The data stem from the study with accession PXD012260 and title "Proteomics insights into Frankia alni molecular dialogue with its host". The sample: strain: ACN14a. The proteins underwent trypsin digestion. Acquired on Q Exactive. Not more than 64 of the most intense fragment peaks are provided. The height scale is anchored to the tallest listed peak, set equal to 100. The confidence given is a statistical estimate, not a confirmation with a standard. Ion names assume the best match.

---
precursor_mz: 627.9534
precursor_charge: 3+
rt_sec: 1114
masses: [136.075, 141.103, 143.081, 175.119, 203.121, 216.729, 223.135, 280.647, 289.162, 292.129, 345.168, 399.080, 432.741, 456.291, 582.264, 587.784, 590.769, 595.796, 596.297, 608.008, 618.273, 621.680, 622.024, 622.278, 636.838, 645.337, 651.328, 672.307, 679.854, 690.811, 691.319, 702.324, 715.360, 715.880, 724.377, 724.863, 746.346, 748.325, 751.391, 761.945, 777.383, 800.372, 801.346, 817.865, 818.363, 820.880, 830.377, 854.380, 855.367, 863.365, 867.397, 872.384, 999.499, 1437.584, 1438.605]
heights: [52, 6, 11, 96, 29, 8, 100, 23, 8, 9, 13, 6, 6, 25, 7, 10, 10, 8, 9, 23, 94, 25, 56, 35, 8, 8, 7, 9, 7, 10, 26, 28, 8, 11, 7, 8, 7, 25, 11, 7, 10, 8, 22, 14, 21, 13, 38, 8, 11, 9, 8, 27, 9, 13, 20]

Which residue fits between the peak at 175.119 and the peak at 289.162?
Measured gap 114.043 versus residue mass 114.043: a match to asparagine (N).

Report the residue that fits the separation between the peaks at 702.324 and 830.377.
The step is 128.053; glutamine (Q) has residue mass 128.059 and matches it.

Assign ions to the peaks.
Imm-Y (136.075) | y1 (175.119) | a2 (203.121) | y3^2 (223.135) | y4^2 (280.647) | y2 (289.162) | int(QY) (292.129) | y5^2 (345.168) | y9-17^2 (582.264) | y9^2 (590.769) | precursor-17^3 (622.278) | y5-17 (672.307) | y11^2 (690.811) | b6 (702.324) | y12^2 (748.325) | y6-18 (800.372) | y6-17 (801.346) | y13-17^2 (817.865) | y6 (818.363) | b7 (830.377) | b14^2 (854.380) | y14-17^2 (867.397) | y7-17 (872.384) | b12 (1437.584)

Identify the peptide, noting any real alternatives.
#1 MVRDAEQYAEEDRNR	0.99

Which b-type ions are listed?
b6, b7, b12 and b14.

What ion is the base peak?
You are looking at y3^2 at m/z 223.135, which corresponds to the last 3 residues (RNR), charge 2+.